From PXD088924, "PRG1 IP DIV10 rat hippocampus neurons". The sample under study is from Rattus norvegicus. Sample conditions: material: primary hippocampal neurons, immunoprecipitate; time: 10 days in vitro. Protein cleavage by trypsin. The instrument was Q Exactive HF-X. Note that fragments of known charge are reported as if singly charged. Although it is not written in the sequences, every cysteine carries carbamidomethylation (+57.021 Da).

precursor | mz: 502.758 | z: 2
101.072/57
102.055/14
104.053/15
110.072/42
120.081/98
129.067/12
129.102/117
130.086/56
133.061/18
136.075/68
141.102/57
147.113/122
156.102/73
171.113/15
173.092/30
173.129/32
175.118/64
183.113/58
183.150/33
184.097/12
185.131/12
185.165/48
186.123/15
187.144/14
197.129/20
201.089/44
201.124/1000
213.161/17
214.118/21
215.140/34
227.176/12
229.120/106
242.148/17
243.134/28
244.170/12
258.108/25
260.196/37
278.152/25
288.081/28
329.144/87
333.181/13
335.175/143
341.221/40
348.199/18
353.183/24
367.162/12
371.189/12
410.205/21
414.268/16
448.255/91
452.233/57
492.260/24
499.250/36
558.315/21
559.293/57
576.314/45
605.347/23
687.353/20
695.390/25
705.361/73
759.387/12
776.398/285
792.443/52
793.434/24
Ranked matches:
1. DIAEQLGMK, very high
Modifications: none
Molecular formula: C42H73N11O15S
Calculated mass: 1003.5008 Da
Matched intensity: 66%
Bonds covered: 7 of 8
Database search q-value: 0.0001
Precursor neutral mass: 1003.501 Da
Interpreted peaks:
- 101.072: imm Q
- 102.055: imm E
- 104.053: imm M
- 129.102: y1-H2O
- 130.086: y1-NH3
- 147.113: y1
- 171.113: internal LG
- 173.092: internal AE-CO
- 201.089: internal AE
- 201.124: a2
- 229.120: b2
- 242.148: internal QL
- 258.108: internal EQ
- 278.152: y2
- 329.144: internal AEQ
- 335.175: y3
- 353.183: y6 2+
- 448.255: y4
- 559.293: y5-NH3
- 576.314: y5
- 687.353: y6-H2O
- 705.361: y6
- 776.398: y7